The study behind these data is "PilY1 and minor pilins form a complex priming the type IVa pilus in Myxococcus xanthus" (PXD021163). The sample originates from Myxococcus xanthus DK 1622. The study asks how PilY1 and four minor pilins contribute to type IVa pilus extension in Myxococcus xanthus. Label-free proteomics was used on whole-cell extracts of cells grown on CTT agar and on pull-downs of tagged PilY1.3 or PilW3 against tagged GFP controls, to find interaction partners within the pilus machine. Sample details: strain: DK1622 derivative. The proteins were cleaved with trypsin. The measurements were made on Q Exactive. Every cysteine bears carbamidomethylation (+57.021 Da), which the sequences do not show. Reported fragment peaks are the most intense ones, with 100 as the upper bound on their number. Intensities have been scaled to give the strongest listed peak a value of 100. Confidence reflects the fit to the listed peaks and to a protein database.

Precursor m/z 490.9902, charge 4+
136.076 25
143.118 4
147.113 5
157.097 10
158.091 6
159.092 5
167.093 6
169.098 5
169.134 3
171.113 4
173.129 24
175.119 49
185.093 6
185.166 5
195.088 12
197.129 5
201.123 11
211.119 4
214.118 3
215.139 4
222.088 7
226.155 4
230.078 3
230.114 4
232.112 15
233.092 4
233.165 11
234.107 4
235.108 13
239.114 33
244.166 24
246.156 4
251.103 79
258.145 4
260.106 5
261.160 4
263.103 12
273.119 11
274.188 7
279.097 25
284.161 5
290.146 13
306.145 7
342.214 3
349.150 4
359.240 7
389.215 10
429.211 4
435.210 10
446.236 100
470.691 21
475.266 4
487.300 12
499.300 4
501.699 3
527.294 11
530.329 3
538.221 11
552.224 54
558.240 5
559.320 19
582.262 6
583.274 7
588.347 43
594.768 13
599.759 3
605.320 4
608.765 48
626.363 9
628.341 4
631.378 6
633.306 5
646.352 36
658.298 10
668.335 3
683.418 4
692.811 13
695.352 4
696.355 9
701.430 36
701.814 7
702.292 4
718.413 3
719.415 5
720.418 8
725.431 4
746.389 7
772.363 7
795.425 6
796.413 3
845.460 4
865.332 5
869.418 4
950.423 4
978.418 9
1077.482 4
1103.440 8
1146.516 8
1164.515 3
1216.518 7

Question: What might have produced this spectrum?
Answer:
1. THGDEERDYLVSLGVDR | 0.99

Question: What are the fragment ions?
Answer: 175.12 -> y1 | 290.15 -> y2 | 389.22 -> y3 | 446.24 -> y4 | 559.32 -> y5 | 646.35 -> y6 | 239.11 -> b2 | 470.69 -> b8++ | 1103.44 -> b9 | 552.22 -> b9++ | 1216.52 -> b10 | 608.77 -> b10++ | 658.30 -> b11++ | 701.81 -> b12++ | 158.09 -> y1-NH3 | 273.12 -> y2-NH3 | 429.21 -> y4-NH3 | 628.34 -> y6-H2O | 599.76 -> b10-H2O++ | 692.81 -> b12-H2O++ | 211.12 -> a2 | 143.12 -> internal-LG-CO | 157.10 -> internal-GV | 167.09 -> internal-HG-CO | 171.11 -> internal-LG | 173.13 -> internal-SL-CO | 195.09 -> internal-HG | 201.12 -> internal-SL | 251.10 -> internal-DY-CO | 258.15 -> internal-SLG | 279.10 -> internal-DY | 136.08 -> immonium Y

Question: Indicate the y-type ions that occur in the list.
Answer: y1, y2, y3, y4, y5 and y6.

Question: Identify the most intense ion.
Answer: The peak at m/z 446.236 is y4: the last 4 residues (GVDR), charge 1+.

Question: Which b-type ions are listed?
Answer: b2, b8, b9, b10, b11 and b12.

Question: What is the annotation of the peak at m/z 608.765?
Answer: m/z 608.765 represents b10++, namely the first 10 residues (THGDEERDYL), charge 2+.